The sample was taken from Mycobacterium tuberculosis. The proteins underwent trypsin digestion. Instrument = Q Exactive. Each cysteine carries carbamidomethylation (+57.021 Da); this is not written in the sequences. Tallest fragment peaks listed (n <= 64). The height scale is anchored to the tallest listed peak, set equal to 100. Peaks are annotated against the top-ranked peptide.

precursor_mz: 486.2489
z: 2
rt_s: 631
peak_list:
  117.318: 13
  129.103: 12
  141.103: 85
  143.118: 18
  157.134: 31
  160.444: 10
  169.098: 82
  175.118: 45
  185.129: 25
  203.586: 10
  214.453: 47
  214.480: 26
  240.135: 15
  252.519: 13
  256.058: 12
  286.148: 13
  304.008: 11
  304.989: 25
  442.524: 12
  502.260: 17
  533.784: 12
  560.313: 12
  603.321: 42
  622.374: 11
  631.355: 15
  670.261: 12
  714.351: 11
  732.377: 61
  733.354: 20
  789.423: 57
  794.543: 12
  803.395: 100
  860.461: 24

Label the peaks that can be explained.
* 175.118 = y1 +R
* 603.321 = y5
* 732.377 = y6 +E
* 803.395 = y7 +A
* 169.098 = b2 +AP
* 240.135 = b3 +A
* 286.148 = y2-NH3
* 714.351 = y6-H2O
* 141.103 = a2

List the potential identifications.
APAETQAQR 99%

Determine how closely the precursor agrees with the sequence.
Computed m/z 486.2489, giving 0.0 ppm error.

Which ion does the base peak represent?
The ion y7 gives the peak at m/z 803.395; it corresponds to the last 7 residues (AETQAQR), charge 1+.